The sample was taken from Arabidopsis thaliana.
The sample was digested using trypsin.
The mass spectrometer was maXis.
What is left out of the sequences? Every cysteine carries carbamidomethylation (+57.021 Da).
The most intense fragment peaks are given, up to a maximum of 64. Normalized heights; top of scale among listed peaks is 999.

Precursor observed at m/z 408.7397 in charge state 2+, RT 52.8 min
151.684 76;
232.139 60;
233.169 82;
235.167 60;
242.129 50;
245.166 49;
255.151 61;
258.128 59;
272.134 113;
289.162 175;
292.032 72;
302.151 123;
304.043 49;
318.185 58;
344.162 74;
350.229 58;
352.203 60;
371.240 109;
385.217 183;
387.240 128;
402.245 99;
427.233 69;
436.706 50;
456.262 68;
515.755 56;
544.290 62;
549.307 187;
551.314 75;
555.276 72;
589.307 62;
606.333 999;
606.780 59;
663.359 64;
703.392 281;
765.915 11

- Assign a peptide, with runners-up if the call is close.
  {"IPGFIGGR": "near certain"}

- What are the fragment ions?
  232.14 = y2, 289.16 = y3, 402.25 = y4, 549.31 = y5, 606.33 = y6, 703.39 = y7, 352.20 = y7²⁺, 272.13 = y3-NH3, 385.22 = y4-NH3, 589.31 = y6-NH3, 302.15 = internal PGF

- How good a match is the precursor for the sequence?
  The expected m/z is 408.7400, making the error -0.6 ppm.

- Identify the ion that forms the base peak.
  Assignment for m/z 606.333: y6, i.e. the last 6 residues (GFIGGR), charge 1+.